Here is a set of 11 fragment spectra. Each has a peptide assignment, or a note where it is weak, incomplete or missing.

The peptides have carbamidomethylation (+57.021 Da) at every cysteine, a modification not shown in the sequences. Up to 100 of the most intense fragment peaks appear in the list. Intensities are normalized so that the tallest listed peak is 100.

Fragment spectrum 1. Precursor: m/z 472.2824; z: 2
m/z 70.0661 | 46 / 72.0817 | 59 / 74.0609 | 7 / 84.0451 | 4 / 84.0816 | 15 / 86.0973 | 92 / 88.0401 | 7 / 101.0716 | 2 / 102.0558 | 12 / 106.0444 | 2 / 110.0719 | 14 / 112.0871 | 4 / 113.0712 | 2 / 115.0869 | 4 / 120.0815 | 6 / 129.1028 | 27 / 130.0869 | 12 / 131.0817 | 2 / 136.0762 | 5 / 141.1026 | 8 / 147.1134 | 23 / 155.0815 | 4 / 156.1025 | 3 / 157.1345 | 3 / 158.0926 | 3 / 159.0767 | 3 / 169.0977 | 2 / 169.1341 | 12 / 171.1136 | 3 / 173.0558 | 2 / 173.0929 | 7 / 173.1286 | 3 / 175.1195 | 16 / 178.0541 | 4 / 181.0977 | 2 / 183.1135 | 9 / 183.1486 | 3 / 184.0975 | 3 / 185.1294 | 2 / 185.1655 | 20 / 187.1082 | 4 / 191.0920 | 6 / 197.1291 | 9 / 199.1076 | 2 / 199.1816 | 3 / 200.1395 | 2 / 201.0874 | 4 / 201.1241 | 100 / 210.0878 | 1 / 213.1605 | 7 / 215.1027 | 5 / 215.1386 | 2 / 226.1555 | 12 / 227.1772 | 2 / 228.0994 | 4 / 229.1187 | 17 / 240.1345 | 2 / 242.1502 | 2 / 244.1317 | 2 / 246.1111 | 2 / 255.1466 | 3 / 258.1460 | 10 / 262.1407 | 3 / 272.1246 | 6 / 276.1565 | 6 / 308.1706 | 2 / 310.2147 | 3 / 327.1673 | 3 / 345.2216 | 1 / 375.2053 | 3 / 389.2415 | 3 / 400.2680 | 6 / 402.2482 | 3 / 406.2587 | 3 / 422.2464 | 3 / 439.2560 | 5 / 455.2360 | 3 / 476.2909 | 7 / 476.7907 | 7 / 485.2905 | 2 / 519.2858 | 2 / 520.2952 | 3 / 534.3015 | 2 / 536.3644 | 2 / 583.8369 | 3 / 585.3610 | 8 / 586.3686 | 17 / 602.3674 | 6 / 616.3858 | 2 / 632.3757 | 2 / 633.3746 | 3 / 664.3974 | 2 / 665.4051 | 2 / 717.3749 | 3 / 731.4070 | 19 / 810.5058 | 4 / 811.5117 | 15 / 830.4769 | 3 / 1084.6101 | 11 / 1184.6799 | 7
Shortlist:
  IVESLGLGR | high, 99%
Monoisotopic mass: 942.5498 Da; Precursor error: +0.4 ppm
Fragment matches: 175.1195 y1 | 345.2216 y3 | 402.2482 y4 | 602.3674 y6 | 731.4070 y7 | 830.4769 y8 | 213.1605 b2 | 158.0926 y1-NH3 | 185.1655 a2 | 240.1345 internal-SLG-H2O | 258.1460 internal-SLG | 72.0817 imm. V | 84.0451 imm. E-H2O | 86.0973 imm. L/I | 102.0558 imm. E | 112.0871 imm. R-NH3

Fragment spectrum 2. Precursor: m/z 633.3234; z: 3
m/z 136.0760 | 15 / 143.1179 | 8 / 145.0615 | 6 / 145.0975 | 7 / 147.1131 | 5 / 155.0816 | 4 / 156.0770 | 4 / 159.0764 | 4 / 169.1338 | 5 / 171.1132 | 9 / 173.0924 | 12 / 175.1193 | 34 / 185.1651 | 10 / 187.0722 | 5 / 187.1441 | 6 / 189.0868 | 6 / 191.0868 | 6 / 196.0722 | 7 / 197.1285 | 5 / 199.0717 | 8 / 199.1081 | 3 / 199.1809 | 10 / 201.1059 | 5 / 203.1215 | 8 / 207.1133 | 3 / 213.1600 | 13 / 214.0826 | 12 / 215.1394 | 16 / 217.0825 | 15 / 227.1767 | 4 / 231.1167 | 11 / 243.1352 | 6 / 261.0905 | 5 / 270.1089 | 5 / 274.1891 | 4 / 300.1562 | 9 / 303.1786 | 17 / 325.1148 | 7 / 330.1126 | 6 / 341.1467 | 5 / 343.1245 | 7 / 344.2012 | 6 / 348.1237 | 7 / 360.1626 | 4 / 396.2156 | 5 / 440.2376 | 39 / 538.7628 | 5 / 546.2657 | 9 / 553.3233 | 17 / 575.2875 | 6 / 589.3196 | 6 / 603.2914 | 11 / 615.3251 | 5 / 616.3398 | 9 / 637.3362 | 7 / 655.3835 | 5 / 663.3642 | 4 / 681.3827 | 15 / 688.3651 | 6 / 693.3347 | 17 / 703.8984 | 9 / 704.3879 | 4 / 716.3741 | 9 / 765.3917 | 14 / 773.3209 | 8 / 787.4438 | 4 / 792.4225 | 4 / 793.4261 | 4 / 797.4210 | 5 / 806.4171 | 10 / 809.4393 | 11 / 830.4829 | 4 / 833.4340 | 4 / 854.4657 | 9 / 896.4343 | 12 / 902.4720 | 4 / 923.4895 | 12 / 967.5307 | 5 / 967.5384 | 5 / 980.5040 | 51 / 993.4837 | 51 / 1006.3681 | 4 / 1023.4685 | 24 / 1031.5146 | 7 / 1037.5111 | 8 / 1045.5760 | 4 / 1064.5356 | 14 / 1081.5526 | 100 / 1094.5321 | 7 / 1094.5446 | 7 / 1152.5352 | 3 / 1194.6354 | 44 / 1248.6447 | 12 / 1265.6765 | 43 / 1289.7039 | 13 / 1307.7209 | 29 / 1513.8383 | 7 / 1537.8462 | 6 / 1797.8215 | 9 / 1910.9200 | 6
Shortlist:
  GSSEMVLLTGNQQIHQR | high, 99%
Monoisotopic mass: 1896.9476 Da; Precursor error: +0.4 ppm
Fragment matches: 175.1193 y1 | 303.1786 y2 | 440.2376 y3 | 553.3233 y4 | 681.3827 y5 | 809.4393 y6 | 923.4895 y7 | 980.5040 y8 | 1081.5526 y9 | 1194.6354 y10 | 1307.7209 y11 | 703.8984 y12++ | 145.0615 b2 | 1064.5356 y9-NH3 | 1289.7039 y11-H2O | 214.0826 b3-H2O | 343.1245 b4-H2O | 330.1126 internal-SEM-H2O | 344.2012 internal-MVL | 348.1237 internal-SEM | 360.1626 internal-EMV

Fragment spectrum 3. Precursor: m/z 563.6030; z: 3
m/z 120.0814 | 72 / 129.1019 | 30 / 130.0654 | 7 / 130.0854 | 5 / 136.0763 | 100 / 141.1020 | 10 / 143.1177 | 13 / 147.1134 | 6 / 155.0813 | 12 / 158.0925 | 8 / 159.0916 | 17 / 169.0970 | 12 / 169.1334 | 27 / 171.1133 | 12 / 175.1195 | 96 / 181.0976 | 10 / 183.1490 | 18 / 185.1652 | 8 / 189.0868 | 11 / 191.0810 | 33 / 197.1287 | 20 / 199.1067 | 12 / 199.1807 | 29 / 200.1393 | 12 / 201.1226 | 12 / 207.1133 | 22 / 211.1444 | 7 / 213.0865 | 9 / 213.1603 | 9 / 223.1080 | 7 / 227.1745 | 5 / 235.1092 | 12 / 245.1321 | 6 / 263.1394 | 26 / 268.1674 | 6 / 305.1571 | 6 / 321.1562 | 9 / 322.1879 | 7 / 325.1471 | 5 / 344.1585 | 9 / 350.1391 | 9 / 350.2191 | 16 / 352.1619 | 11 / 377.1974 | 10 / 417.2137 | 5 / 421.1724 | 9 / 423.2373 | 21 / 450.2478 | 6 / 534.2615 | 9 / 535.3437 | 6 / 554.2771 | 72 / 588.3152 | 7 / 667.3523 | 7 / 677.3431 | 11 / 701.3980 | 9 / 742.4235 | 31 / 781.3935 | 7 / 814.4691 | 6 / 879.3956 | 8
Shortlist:
  YADALSTADNIMTFR | high, 99%
Monoisotopic mass: 1687.7876 Da; Precursor error: -0.2 ppm
Fragment matches: 175.1195 y1 | 322.1879 y2 | 423.2373 y3 | 554.2771 y4 | 667.3523 y5 | 781.3935 y6 | 235.1092 b2 | 350.1391 b3 | 421.1724 b4 | 534.2615 b5 | 158.0925 y1-NH3 | 305.1571 y2-NH3 | 879.3956 y7-NH3 | 207.1133 a2 | 189.0868 internal-ST | 201.1226 internal-LS | 245.1321 internal-IM | 120.0814 imm. F | 136.0763 imm. Y

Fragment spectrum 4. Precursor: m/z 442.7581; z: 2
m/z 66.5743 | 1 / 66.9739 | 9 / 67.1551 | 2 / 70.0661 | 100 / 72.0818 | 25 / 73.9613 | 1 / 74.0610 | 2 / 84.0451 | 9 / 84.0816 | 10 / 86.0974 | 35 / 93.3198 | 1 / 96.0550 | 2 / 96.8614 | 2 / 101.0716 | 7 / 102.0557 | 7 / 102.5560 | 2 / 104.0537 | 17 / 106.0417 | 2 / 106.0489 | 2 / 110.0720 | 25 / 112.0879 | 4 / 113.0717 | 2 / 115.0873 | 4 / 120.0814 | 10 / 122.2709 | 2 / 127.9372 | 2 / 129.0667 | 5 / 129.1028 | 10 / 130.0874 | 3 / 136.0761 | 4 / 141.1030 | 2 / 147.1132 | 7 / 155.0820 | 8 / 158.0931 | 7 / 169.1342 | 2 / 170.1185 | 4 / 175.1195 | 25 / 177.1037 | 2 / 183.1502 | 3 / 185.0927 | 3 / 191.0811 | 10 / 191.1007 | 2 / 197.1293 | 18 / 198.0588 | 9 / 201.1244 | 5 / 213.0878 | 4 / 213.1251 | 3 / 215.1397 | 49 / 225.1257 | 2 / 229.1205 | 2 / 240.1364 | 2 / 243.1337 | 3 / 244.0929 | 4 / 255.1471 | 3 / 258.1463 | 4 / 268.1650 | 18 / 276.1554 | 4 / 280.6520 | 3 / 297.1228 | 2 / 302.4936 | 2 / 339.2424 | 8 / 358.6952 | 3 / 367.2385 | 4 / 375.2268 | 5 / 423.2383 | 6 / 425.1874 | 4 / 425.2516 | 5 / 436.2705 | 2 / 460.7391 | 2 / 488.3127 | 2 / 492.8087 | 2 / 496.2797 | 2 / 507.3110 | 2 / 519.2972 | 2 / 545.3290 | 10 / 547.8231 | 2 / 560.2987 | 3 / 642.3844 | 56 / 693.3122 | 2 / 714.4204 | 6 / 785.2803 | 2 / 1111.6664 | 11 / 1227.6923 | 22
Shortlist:
  EIPGLVEK | high, 99%
Monoisotopic mass: 883.5015 Da; Precursor error: +0.2 ppm
Fragment matches: 147.1132 y1 | 276.1554 y2 | 375.2268 y3 | 488.3127 y4 | 545.3290 y5 | 642.3844 y6 | 243.1337 b2 | 129.1028 y1-H2O | 130.0874 y1-NH3 | 258.1463 y2-H2O | 225.1257 b2-H2O | 102.0557 a1 | 215.1397 a2 | 155.0820 internal-PG | 201.1244 internal-VE-CO | 229.1205 internal-VE | 268.1650 internal-IPG | 496.2797 internal-PGLVE | 70.0661 imm. P | 72.0818 imm. V | 84.0451 imm. E-H2O | 84.0816 imm. K-NH3 | 86.0974 imm. L/I

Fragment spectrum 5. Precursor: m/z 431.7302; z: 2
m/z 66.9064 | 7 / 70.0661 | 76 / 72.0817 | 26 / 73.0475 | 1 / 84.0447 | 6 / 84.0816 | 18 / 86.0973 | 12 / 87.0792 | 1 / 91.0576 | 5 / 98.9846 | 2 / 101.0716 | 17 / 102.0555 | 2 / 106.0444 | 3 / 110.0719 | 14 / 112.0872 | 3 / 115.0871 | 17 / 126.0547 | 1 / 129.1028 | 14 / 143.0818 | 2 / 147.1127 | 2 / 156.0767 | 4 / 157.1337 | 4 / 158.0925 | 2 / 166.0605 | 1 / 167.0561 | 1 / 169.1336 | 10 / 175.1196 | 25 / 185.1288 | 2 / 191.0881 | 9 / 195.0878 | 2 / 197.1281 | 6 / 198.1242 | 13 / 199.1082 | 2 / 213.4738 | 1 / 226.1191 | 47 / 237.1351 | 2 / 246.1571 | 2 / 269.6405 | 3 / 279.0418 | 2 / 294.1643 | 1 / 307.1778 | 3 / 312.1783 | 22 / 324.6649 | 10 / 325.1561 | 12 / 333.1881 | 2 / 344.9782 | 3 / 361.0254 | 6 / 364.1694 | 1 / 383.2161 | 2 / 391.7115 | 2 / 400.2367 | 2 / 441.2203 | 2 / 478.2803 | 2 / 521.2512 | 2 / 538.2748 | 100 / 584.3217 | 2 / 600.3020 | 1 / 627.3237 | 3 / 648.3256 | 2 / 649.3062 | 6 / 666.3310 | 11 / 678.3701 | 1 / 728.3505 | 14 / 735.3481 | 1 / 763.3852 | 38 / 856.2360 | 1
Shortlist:
  VPQPEHR | high, 99%
Monoisotopic mass: 861.4457 Da; Precursor error: +0.2 ppm
Fragment matches: 175.1196 y1 | 312.1783 y2 | 441.2203 y3 | 538.2748 y4 | 269.6405 y4++ | 666.3310 y5 | 763.3852 y6 | 197.1281 b2 | 158.0925 y1-NH3 | 521.2512 y4-NH3 | 648.3256 y5-H2O | 649.3062 y5-NH3 | 324.6649 y5-H2O++ | 325.1561 y5-NH3++ | 307.1778 b3-H2O | 169.1336 a2 | 198.1242 internal-PQ-CO | 226.1191 internal-PQ | 70.0661 imm. P | 72.0817 imm. V | 84.0447 imm. E-H2O | 101.0716 imm. Q | 102.0555 imm. E | 110.0719 imm. H | 112.0872 imm. R-NH3

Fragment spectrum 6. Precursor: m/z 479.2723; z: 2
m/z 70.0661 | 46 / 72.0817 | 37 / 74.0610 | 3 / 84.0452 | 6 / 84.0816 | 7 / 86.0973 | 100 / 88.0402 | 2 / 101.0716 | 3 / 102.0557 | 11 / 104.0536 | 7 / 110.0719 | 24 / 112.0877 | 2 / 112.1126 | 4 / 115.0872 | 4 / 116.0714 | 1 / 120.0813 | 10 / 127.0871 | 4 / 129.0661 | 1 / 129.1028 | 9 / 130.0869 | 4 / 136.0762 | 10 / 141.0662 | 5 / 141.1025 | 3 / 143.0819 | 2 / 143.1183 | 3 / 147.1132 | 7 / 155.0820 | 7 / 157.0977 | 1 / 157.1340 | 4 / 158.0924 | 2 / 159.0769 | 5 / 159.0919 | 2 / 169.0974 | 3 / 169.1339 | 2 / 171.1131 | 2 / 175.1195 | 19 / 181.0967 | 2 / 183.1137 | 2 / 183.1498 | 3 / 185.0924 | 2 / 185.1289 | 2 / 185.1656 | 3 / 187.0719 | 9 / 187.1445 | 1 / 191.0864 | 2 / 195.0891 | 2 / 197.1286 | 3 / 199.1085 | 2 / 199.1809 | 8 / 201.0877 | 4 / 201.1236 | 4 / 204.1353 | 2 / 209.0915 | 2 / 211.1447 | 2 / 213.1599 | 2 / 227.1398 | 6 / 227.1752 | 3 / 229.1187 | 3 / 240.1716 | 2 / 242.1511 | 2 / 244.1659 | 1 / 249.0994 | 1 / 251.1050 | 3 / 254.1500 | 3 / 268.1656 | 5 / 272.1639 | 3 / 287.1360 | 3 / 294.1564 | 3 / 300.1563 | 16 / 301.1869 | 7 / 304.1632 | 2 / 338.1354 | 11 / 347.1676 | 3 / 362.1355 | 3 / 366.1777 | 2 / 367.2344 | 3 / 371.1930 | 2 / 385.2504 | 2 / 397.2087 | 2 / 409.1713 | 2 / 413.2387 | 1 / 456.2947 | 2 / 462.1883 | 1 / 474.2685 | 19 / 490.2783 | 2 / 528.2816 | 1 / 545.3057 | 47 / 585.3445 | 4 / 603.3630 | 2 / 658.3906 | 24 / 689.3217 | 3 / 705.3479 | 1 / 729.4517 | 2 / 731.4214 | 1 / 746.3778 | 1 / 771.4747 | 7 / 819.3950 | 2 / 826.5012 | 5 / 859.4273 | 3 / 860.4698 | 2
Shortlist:
  ADLLAGIER | high, 99%
Monoisotopic mass: 956.5291 Da; Precursor error: +1.0 ppm
Fragment matches: 175.1195 y1 | 304.1632 y2 | 474.2685 y4 | 545.3057 y5 | 658.3906 y6 | 771.4747 y7 | 187.0719 b2 | 300.1563 b3 | 413.2387 b4 | 158.0924 y1-NH3 | 287.1360 y2-NH3 | 528.2816 y5-NH3 | 159.0769 a2 | 272.1639 a3 | 101.0716 internal-AG-CO | 129.0661 internal-AG | 143.1183 internal-GI-CO | 157.1340 internal-LA-CO | 171.1131 internal-GI | 185.1289 internal-LA | 199.1809 internal-LL-CO | 201.1236 internal-DL-CO | 227.1752 internal-LL | 229.1187 internal-DL | 242.1511 internal-LAG | 371.1930 internal-AGIE | 84.0452 imm. E-H2O | 86.0973 imm. L/I | 88.0402 imm. D | 102.0557 imm. E | 112.0877 imm. R-NH3

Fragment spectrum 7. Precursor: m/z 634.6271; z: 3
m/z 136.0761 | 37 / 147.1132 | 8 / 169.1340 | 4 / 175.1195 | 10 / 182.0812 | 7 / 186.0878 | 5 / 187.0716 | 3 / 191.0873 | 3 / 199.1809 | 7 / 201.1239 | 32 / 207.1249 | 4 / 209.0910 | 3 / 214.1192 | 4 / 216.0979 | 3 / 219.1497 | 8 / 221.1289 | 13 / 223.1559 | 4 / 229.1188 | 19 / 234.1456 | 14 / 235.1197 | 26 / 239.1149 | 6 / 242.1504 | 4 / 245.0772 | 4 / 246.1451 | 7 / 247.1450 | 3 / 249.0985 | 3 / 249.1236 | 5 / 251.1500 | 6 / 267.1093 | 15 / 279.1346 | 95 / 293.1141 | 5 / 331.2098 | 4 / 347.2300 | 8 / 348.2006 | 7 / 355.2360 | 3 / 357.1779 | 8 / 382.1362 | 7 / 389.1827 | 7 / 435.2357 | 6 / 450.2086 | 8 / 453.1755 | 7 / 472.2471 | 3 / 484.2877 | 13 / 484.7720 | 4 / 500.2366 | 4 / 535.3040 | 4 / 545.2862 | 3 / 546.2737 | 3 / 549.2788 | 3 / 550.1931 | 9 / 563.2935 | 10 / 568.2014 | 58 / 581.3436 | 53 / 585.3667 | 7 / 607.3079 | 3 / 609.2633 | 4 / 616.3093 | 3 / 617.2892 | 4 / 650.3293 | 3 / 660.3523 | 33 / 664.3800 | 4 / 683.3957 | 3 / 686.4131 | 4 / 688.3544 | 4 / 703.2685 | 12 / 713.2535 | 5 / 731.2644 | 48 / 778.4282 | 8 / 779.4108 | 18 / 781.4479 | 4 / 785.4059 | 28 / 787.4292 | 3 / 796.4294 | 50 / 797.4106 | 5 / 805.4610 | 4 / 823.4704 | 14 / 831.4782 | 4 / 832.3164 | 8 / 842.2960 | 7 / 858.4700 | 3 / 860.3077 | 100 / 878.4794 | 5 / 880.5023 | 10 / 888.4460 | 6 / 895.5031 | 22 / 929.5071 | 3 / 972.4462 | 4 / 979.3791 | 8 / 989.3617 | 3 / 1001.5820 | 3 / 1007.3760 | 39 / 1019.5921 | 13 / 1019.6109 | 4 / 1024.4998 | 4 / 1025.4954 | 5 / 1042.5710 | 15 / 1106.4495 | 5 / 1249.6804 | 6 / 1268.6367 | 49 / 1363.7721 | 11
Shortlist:
  HEDADYEFVNTPHISK | high, 99%
Monoisotopic mass: 1900.8592 Da; Precursor error: +0.2 ppm
Fragment matches: 147.1132 y1 | 234.1456 y2 | 347.2300 y3 | 484.2877 y4 | 581.3436 y5 | 796.4294 y7 | 895.5031 y8 | 1042.5710 y9 | 267.1093 b2 | 382.1362 b3 | 453.1755 b4 | 568.2014 b5 | 731.2644 b6 | 860.3077 b7 | 1007.3760 b8 | 1106.4495 b9 | 664.3800 y6-H2O | 778.4282 y7-H2O | 779.4108 y7-NH3 | 878.4794 y8-NH3 | 249.0985 b2-H2O | 550.1931 b5-H2O | 713.2535 b6-H2O | 842.2960 b7-H2O | 989.3617 b8-H2O | 239.1149 a2 | 703.2685 a6 | 832.3164 a7 | 979.3791 a8 | 187.0716 internal-DA | 201.1239 internal-IS | 207.1249 internal-PH-CO | 214.1192 internal-VN | 216.0979 internal-NT | 219.1497 internal-FV-CO | 223.1559 internal-HI-CO | 235.1197 internal-PH | 245.0772 internal-ED | 247.1450 internal-FV | 251.1500 internal-HI | 293.1141 internal-YE | 435.2357 internal-PHIS | 450.2086 internal-NTPH | 136.0761 imm. Y

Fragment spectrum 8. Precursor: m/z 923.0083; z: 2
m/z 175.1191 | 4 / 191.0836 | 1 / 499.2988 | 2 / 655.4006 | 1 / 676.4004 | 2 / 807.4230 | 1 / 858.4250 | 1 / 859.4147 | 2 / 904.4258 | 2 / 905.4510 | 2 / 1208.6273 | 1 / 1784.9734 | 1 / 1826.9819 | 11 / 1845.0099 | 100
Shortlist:
  AQLGHLLEQAERPNIR | low, 60%
Fragment matches: 175.1191 y1 | 499.2988 y4 | 655.4006 y5 | 1208.6273 y10-NH3 | 1845.0099 precursor

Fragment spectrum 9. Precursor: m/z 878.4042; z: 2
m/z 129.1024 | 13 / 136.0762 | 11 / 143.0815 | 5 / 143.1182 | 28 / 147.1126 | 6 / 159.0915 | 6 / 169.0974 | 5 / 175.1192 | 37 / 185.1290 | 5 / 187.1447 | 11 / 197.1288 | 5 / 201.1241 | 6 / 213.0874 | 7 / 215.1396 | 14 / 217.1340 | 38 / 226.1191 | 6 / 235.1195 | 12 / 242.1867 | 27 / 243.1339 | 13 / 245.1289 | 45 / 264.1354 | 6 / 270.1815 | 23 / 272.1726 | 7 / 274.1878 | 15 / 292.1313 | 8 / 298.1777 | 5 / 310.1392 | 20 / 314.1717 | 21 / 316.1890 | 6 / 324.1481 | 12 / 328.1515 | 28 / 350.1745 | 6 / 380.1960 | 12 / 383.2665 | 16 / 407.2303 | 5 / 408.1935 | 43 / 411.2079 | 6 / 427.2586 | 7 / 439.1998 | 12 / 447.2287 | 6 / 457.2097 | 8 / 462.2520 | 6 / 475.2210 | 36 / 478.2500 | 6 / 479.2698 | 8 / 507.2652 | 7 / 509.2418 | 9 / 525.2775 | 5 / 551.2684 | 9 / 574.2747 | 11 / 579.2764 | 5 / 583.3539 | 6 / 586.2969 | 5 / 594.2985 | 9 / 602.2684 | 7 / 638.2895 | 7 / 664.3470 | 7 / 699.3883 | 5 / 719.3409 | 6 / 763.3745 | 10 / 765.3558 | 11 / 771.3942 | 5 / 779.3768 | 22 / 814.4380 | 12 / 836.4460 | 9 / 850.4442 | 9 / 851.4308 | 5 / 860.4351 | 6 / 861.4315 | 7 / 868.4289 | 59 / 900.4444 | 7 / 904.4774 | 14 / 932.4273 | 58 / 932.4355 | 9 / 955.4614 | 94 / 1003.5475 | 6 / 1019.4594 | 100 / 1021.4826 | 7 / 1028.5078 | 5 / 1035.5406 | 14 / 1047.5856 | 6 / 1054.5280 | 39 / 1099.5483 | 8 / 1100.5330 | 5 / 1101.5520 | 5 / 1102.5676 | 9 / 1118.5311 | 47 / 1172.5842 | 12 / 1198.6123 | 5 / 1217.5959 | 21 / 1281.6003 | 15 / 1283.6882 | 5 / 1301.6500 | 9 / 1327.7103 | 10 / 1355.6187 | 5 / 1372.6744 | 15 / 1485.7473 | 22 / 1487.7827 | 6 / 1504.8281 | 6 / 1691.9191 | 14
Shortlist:
  [Acetyl]-STPFYVSPQQAM[Oxidation]ADR | fairly high, 90%
Monoisotopic mass: 1754.7934 Da; Precursor error: +0.3 ppm
Fragment matches: 175.1192 y1 | 932.4273 y8 | 1019.4594 y9 | 1118.5311 y10 | 1281.6003 y11 | 328.1515 b3 | 475.2210 b4 | 638.2895 b5 | 868.4289 y8-CH4SO | 955.4614 y9-CH4SO | 1054.5280 y10-CH4SO | 1100.5330 y10-H2O | 1217.5959 y11-CH4SO | 213.0874 b2-H2O | 310.1392 b3-H2O | 457.2097 b4-H2O | 719.3409 b6-H2O | 447.2287 a4 | 350.1745 internal-YVS | 408.1935 internal-PFY | 507.2652 internal-PFYV | 509.2418 internal-TPFY | 594.2985 internal-PFYVS | 136.0762 imm. Y

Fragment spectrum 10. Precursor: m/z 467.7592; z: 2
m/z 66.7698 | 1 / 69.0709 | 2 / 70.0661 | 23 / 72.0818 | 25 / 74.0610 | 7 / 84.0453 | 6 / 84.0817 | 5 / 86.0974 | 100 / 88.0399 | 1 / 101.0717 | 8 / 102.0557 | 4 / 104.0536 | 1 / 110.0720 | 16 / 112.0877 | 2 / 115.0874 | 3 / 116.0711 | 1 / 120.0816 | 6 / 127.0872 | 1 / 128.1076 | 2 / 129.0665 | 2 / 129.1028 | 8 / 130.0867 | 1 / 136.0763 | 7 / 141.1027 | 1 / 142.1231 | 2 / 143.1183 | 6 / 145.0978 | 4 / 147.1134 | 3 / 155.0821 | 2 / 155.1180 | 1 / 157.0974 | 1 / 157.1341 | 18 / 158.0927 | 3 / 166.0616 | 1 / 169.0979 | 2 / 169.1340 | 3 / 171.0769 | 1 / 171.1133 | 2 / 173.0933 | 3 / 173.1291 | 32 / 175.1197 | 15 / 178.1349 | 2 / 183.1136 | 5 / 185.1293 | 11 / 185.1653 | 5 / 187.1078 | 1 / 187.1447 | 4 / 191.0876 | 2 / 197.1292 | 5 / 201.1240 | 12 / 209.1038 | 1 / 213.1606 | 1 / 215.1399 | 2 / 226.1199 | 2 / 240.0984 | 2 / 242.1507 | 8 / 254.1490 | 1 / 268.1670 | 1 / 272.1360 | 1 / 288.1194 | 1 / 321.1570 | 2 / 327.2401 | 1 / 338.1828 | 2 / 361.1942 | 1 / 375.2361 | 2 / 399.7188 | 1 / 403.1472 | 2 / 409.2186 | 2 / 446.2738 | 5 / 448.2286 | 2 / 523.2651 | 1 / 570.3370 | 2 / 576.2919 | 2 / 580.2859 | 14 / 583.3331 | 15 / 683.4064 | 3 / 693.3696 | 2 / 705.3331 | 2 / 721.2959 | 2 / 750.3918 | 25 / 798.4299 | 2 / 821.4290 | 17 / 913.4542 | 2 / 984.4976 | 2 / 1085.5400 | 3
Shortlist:
  IAGLGNAYR | high, 99%
Monoisotopic mass: 933.5032 Da; Precursor error: +0.7 ppm
Fragment matches: 175.1197 y1 | 338.1828 y2 | 409.2186 y3 | 523.2651 y4 | 580.2859 y5 | 693.3696 y6 | 750.3918 y7 | 821.4290 y8 | 185.1293 b2 | 242.1507 b3 | 158.0927 y1-NH3 | 321.1570 y2-NH3 | 157.1341 a2 | 101.0717 internal-AG-CO | 129.0665 internal-AG | 143.1183 internal-GL-CO | 171.1133 internal-GL | 86.0974 imm. L/I | 112.0877 imm. R-NH3 | 136.0763 imm. Y

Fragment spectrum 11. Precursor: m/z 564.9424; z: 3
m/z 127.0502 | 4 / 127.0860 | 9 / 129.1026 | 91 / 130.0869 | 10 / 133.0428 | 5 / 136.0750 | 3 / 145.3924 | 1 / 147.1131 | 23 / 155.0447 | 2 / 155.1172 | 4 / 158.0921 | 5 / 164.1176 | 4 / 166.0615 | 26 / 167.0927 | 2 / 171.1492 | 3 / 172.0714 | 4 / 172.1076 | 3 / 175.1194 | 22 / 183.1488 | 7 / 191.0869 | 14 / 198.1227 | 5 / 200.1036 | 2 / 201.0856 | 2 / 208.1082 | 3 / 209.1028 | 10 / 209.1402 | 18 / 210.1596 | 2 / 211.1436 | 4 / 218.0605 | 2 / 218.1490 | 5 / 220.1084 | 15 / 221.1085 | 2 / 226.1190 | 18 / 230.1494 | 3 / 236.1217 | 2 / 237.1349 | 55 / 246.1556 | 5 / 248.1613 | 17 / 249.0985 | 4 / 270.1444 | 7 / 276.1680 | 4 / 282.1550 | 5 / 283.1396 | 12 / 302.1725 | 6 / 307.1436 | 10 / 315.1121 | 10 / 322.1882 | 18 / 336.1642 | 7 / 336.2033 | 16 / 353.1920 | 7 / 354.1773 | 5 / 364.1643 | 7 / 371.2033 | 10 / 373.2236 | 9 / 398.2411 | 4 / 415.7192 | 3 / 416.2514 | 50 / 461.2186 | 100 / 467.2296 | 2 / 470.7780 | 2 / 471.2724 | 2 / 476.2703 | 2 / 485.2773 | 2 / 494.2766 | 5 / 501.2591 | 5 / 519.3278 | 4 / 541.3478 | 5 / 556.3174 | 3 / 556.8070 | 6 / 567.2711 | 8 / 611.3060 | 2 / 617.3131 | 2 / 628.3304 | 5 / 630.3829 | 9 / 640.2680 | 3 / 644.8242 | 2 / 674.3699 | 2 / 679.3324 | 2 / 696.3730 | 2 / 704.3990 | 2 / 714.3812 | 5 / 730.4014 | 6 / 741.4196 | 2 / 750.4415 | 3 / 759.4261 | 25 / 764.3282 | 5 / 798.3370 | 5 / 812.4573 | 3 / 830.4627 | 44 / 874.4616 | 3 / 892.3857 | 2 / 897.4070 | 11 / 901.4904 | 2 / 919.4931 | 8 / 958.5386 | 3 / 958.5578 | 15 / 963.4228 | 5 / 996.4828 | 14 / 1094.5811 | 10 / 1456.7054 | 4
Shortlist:
  VHVVGTHAQSTDPGCK | high, 99%
Monoisotopic mass: 1691.8050 Da; Precursor error: +0.2 ppm
Fragment matches: 147.1131 y1 | 307.1436 y2 | 364.1643 y3 | 461.2186 y4 | 764.3282 y7 | 892.3857 y8 | 963.4228 y9 | 237.1349 b2 | 336.2033 b3 | 730.4014 b7 | 129.1026 y1-H2O | 130.0869 y1-NH3 | 209.1402 a2 | 315.1121 internal-PGC | 133.0428 imm. C(cam)

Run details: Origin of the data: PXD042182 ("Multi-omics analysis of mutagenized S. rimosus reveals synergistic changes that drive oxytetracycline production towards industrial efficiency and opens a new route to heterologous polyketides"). Sample: Streptomyces rimosus subsp. rimosus. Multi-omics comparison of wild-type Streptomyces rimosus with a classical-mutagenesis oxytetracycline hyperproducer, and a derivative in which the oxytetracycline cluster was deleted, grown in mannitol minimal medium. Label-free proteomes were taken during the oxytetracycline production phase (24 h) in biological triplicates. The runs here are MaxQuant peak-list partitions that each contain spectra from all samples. Glass-bead lysis in ammonium bicarbonate, trifluoroethanol, DTT/iodoacetamide, trypsin digestion, SepPak cleanup; nanoLC C18 67 min gradient on Q Exactive Plus, data-dependent top 10 HCD; MaxQuant label-free quantification. The enzyme used for digestion was trypsin. Note that fragments of known charge are reported as if singly charged.